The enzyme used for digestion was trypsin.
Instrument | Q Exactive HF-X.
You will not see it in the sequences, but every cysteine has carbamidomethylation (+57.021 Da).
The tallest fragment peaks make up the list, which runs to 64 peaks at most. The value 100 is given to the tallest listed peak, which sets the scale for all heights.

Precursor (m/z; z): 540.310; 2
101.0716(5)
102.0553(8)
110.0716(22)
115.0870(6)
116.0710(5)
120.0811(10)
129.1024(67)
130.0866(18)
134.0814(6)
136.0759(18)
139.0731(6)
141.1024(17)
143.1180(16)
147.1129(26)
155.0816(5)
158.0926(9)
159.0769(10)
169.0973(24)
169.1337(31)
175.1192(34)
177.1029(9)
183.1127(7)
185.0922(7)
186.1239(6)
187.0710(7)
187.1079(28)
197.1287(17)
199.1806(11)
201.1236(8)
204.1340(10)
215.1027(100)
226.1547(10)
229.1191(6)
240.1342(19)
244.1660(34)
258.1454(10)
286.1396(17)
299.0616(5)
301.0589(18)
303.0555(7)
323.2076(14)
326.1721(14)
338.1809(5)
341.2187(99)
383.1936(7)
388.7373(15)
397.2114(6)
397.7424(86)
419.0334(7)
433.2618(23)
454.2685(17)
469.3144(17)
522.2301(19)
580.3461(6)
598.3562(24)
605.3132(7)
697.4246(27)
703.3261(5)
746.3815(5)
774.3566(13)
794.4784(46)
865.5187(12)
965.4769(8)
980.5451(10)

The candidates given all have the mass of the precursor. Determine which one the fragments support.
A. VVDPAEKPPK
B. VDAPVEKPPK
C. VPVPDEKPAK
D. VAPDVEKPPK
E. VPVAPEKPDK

Best fit: B
Matches among the b and y ions: 6 for A, 14 for B, 3 for C, 8 for D and 3 for E.

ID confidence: firm
Peaks accounted for: 147.1129 y1, 244.1660 y2, 341.2187 y3, 469.3144 y4, 598.3562 y5, 697.4246 y6, 794.4784 y7, 397.7424 y7^2, 865.5187 y8, 433.2618 y8^2, 980.5451 y9, 215.1027 b2, 286.1396 b3, 383.1936 b4, 129.1024 y1-H2O, 130.0866 y1-NH3, 226.1547 y2-H2O, 323.2076 y3-H2O, 580.3461 y5-H2O, 388.7373 y7-H2O^2, 187.1079 a2, 258.1454 a3, 141.1024 int AP-CO, 159.0769 int DA-CO, 169.0973 int AP, 169.1337 int PV-CO, 187.0710 int DA, 197.1287 int PV, 201.1236 int VE-CO, 229.1191 int VE, 326.1721 int PVE, 397.2114 int APVE, 454.2685 int PVEK, 102.0553 Imm-E